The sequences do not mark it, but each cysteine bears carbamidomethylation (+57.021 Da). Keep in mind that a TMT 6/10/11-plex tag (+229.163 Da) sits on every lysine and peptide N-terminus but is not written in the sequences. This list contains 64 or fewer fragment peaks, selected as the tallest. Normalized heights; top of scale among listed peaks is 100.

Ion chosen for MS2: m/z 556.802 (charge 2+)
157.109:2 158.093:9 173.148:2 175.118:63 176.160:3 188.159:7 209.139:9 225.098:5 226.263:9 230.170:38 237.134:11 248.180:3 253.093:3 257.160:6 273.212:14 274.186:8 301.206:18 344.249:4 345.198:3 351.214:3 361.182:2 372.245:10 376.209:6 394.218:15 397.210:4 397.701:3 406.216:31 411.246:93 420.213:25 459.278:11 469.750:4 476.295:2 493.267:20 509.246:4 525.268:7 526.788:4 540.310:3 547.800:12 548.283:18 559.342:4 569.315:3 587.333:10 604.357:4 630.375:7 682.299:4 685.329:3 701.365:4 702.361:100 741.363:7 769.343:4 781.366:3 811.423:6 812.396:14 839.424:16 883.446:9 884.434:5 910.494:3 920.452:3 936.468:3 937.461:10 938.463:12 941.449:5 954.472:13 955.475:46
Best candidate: AASQDHVR (confidence 0.99)
Calculated mass: 1111.5937 Da
Explained intensity: 69%
Bond coverage: 7 of 7
Observed mass: 1111.589 Da
Order not fixed by the main ion series: none
Explained peaks: 157.11 = y1-H2O | 158.09 = y1-NH3 | 175.12 = y1 | 209.14 = int HV-CO | 225.10 = int DH-CO | 230.17 = whole tag | 237.13 = int HV | 253.09 = int DH | 257.16 = y2-NH3 | 273.21 = a1 | 274.19 = y2 | 301.21 = b1 | 344.25 = a2 | 372.25 = b2 | 394.22 = y3-NH3 | 397.70 = y7-H2O++ | 411.25 = y3 | 420.21 = b6++ | 459.28 = b3 | 469.75 = b7++ | 509.25 = y4-NH3 | 547.80 = precursor-H2O++ | 548.28 = precursor-NH3++ | 559.34 = a4 | 569.32 = b4-H2O | 587.33 = b4 | 685.33 = b5-NH3 | 702.36 = b5 | 741.36 = y6 | 811.42 = a6 | 812.40 = y7 | 839.42 = b6

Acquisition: Organism: Homo sapiens. Sample conditions: strain: SaOS-2; material: osteosarcoma cells; tmt mix: MST4 overexpression and empty vector control, three replicates each. Proteins were cut into peptides with trypsin. Instrument = Orbitrap Fusion; fragmentation = HCD.